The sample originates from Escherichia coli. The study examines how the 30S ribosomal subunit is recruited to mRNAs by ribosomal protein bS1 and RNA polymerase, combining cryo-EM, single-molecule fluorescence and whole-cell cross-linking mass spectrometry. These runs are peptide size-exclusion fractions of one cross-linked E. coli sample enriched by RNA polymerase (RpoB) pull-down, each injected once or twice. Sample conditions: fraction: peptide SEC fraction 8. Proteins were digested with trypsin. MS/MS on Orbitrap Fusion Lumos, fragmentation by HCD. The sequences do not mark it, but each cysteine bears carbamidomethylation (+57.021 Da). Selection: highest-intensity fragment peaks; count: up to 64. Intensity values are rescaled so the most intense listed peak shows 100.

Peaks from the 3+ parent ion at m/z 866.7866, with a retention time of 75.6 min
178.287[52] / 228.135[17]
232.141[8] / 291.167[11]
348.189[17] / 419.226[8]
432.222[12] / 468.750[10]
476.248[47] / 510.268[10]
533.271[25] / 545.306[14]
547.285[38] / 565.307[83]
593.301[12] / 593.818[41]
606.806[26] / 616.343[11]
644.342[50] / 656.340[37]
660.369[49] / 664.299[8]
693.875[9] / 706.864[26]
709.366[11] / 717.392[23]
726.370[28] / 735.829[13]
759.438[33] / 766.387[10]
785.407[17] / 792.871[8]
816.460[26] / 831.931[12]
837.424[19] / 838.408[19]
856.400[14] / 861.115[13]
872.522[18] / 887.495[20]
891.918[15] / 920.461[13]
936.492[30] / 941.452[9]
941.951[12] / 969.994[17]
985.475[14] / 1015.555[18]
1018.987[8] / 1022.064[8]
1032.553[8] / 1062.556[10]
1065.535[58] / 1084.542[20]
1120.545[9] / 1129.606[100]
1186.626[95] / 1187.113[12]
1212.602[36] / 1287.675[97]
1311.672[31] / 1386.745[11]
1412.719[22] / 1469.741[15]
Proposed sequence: LNPGQQQAVEFVTGPCLVLAGAGSGK
Probability: 99%
PTMs: only the fixed ones | Calculated monoisotopic mass: 2597.3272 Da | Error: +4.2 ppm | Cleavages seen: 19 of 25 | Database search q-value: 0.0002 | From protein: ATP-dependent DNA helicase Rep (rep, P09980) | Neutral mass: 2597.338 Da | Residues the ladder does not order: L1-N2, P3-Q5, S24-K26
Assigned peaks:
ion	m/z
b2	228.135
y3	291.167
y4	348.189
y5	419.226
y6	476.248
b5	510.268
y7	547.285
y12^2	565.307
y13^2	593.818
y14^2	644.342
y8	660.369
y15^2	693.875
y9	759.438
b7	766.387
y17^2	831.931
b8	837.424
precursor-NH3^3	861.115
y10	872.522
b9	936.492
y11	1032.553
b10	1065.535
y12	1129.606
y13	1186.626
b11	1212.602
y14	1287.675
b12	1311.672
y15	1386.745
b13	1412.719
b14	1469.741